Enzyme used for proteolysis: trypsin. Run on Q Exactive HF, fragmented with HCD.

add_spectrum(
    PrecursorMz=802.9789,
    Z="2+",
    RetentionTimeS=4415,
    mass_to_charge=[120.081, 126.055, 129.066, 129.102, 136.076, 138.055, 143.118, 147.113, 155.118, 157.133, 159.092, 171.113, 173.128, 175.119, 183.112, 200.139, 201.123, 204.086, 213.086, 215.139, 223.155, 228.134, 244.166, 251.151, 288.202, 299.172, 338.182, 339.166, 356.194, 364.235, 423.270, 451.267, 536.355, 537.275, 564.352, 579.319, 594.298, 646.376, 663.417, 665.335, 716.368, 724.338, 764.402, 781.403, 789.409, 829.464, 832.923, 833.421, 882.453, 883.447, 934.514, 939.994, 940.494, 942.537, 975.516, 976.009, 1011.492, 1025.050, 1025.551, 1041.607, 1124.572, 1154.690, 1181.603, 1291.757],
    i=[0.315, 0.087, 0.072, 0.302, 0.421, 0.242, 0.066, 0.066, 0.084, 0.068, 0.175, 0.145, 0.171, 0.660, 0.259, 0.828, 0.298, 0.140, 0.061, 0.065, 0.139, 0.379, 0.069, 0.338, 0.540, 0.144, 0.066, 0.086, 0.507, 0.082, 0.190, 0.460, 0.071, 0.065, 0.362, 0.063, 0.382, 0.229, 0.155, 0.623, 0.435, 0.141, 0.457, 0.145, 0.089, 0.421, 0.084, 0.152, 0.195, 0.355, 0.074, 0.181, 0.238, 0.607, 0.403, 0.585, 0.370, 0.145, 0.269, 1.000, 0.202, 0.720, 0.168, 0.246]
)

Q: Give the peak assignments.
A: 175.119 (y1+ +R), 716.368 (y6+), 829.464 (y7+ +L), 942.537 (y8+ +L), 1041.607 (y9+ +V), 1154.690 (y10+ +L), 1291.757 (y11+ +H), 646.376 (y11++), 201.123 (b2+ +SL), 451.267 (b4+ +LH), 564.352 (b5+ +L), 663.417 (b6+ +V), 183.112 (b2-H2O+), 173.128 (a2+), 423.270 (a4+), 536.355 (a5+), 356.194 (NQI internal), 364.235 (LLH internal)

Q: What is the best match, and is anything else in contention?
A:
* SLLHLVLLGNQIER (99%)

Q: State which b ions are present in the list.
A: b2, b4, b5 and b6.

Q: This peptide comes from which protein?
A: Extracellular matrix protein 2 (ECM2, O94769), residues 557 to 570.

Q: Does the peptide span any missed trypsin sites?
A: No site was missed.

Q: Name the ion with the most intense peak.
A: The peak at m/z 1041.607 is assigned to y9+, which represents the last 9 residues (VLLGNQIER), charge 1+.